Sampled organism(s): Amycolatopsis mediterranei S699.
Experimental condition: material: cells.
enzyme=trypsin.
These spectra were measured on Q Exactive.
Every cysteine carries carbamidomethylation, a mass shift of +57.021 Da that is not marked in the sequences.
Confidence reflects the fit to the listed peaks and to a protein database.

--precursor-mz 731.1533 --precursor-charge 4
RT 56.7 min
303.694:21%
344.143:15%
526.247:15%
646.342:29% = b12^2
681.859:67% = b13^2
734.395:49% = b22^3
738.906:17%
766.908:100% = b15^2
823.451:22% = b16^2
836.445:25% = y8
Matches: {"TLDHTRPTIGAQALGIAQGALDAAVAYVK": "60%"}
Neutral mass: 2920.584 Da